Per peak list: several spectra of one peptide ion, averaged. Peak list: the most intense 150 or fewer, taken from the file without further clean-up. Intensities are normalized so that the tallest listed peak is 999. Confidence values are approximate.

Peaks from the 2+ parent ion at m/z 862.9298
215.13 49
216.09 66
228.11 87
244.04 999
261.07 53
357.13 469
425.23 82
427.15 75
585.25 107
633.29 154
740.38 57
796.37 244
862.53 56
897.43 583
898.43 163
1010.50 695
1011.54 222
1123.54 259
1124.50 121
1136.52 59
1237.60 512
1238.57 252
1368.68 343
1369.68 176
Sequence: DQLMNLLTYETVER
Confidence in the match: 0.99
PTMs: none; Formula: C74H121N19O26S; Monoisotopic mass: 1723.8451 Da; Matched intensity: 91%; Bonds covered: 8 of 13; Order taken from the database: D1-Q2, E10-R14
Peak labels: 244.04 [b2] | 1010.50 [y8] | 897.43 [y7] | 1237.60 [y10] | 357.13 [b3] | 1368.68 [y11] | 1123.54 [y9] | 1238.57 [y10 13C] | 796.37 [y6] | 1011.54 [y8 13C] | 1369.68 [y11 13C] | 898.43 [y7 13C] | 633.29 [y5] | 1124.50 [y9 13C] | 585.25 [b5-NH3] | 216.09 [a2]

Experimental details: Taxonomy: Zea mays. Acquired with HCD fragmentation. Fragment tolerance: 0.5 m/z.